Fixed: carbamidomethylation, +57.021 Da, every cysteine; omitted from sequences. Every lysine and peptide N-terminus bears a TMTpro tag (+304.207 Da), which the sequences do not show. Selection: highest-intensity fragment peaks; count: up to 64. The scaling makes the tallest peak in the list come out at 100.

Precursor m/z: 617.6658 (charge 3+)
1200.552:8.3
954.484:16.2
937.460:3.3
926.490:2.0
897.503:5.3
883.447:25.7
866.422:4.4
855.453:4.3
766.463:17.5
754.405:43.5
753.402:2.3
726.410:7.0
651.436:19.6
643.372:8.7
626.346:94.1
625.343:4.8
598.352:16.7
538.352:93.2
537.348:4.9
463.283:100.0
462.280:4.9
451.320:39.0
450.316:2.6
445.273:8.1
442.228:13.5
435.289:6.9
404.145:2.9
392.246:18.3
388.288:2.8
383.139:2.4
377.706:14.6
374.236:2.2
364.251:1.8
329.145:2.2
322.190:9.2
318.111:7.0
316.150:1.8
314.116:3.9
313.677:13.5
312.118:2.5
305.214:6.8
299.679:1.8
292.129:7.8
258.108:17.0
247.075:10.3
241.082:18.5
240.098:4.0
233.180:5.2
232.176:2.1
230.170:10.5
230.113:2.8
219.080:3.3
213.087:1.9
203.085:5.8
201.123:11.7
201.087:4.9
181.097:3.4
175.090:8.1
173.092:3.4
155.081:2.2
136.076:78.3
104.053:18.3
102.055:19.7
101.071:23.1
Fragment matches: 451.32 is y(1) +K, 538.35 is y(2) +S, 651.44 is y(3) +I, 766.46 is y(4) +D, 897.50 is y(5) +M, 392.25 is b(1) +S, 463.28 is b(2) +A, 626.35 is b(3) +Y, 754.41 is b(4) +Q, 883.45 is b(5) +E, 954.48 is b(6) +A, 1200.55 is b(8) +MD, 445.27 is b(2)-H2O, 866.42 is b(5)-NH3, 937.46 is b(6)-NH3, 364.25 is a(1), 435.29 is a(2), 598.35 is a(3), 726.41 is a(4), 855.45 is a(5), 926.49 is a(6), 173.09 is int EA-CO, 175.09 is int AM-CO, 201.09 is int EA, 201.12 is int IS, 203.09 is int AM, 219.08 is int MD-CO, 230.11 is int QE-CO, 240.10 is int QE-H2O, 247.08 is int MD, 258.11 is int QE, 292.13 is int YQ, 316.15 is int DIS, 318.11 is int AMD, 329.15 is int QEA, 101.07 is imm Q, 102.06 is imm E, 104.05 is imm M, 136.08 is imm Y, 305.21 is intact tag
Rank 1: SAYQEAMDISK 99%
Modifications: only the fixed ones | Chemical formula: C68[13C]14H133N15[15N]4O26S | Monoisotopic mass: 1849.9741 Da | Bond coverage: 10 of 10 | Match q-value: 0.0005 | Species: Homo sapiens | Precursor neutral mass: 1849.976 Da | Stretches of unproven order: none

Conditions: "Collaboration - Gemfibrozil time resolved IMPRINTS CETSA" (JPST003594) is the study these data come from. Source organism: Homo sapiens. Experimental condition: strain: PC3; fraction: 8. Protease: trypsin. How were the spectra acquired? On Q Exactive, using HCD.